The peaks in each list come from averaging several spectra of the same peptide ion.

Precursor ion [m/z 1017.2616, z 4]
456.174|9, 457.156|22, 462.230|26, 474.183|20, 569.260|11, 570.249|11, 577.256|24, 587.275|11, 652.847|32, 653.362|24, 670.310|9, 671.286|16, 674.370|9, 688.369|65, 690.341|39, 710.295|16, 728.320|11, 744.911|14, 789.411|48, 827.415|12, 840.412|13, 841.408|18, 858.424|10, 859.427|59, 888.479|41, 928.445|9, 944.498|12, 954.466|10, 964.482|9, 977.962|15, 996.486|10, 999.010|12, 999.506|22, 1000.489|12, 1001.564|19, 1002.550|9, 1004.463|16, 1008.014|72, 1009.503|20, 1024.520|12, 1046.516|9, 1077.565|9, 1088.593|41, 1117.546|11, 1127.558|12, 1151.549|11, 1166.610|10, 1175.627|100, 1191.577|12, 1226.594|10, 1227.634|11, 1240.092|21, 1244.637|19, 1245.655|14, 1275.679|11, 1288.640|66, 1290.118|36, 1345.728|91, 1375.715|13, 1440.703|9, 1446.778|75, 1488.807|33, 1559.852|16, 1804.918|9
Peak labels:
841.408  y13++
858.424  y7-NH3+
859.427  y21+++
1004.463  y8+
1117.546  y9+
1191.577  y19++
1240.092  y20++
1288.640  y21++
1440.703  y11+
Top hit: LLWLN[+0.9840]HHYIN[+0.9840]ALPPEYVATHLQWHIEQENIDTR 0.45; alternatively LLWLNHHYINALPPEYVATHLQWHIEQEN[+0.9840]IDTR[+0.9840] 0.10

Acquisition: The sample was obtained from Escherichia coli. Fragmentation used: HCD.